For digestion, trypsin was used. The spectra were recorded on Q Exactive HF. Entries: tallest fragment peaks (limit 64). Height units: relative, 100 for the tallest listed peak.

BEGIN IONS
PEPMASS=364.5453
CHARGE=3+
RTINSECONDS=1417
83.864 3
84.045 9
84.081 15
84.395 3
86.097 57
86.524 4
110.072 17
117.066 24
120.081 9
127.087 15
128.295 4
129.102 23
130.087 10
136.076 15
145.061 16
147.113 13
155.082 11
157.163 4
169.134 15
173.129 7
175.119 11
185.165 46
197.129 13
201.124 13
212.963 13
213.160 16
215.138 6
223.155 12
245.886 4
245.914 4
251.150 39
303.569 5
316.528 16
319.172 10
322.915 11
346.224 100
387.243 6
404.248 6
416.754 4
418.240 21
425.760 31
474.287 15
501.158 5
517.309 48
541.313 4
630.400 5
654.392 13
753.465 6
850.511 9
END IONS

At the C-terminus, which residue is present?
The residue is lysine (K).

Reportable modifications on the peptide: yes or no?
Modifications to report: none.

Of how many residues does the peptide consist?
Residue count: 11.

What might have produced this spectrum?
SGPPVIHSGIK
Confidence: very high, 99%

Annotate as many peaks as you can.
84.08  K-NH3 immonium
86.10  L/I immonium
110.07  H immonium
117.07  a_2
129.10  y_1-H2O
130.09  y_1-NH3
145.06  b_2
147.11  y_1
316.53  y_9+++
404.25  y_4
416.75  y_8-H2O++
425.76  y_8++
474.29  y_9++
541.31  y_5
654.39  y_6
753.47  y_7
850.51  y_8